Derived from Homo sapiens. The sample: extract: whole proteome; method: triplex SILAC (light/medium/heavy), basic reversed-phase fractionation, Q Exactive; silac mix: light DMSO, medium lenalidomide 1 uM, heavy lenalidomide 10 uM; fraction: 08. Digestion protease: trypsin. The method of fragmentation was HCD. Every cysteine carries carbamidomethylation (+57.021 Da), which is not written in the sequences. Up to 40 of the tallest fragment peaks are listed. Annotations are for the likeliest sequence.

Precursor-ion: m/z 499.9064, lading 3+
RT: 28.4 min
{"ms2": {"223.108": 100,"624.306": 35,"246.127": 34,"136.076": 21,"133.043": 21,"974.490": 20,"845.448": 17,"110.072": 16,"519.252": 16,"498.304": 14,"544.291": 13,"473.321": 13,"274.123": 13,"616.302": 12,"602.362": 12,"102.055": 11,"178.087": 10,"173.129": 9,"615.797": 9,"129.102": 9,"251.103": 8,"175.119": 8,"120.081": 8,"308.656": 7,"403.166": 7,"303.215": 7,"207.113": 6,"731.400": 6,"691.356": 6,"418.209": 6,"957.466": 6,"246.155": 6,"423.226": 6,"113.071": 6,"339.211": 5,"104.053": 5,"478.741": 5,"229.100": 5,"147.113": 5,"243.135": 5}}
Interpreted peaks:
ion	m/z
E immonium	102.055
y1-H2O+	129.102
C(cam) immonium	133.043
Y immonium	136.076
y1+	147.113
a2+	223.108
internal LE	243.135
internal CL-CO	246.127
b2+	251.103
internal CL	274.123
y2+	303.215
internal CLE	403.166
y7++	423.226
y4+	473.321
y8-H2O++	478.741
y9++	544.291
y5+	602.362
y10-NH3++	615.797
y10-NH3++ isotope	616.302
y10++	624.306
y6+	731.400
y7+	845.448
y8-NH3+	957.466
y8+	974.490
Proposed peptides:
#1 SYCLENEEAVRK (prob. 99%)
Modifications: only the fixed ones; Explained intensity: 74%; Cleavages seen: 9 of 11; From protein: Kelch-like protein 11 (KLHL11, Q9NVR0); Residues: 568-579; Protein's organism: Homo sapiens; Order not shown by the fragments: S1-Y2, A9-V10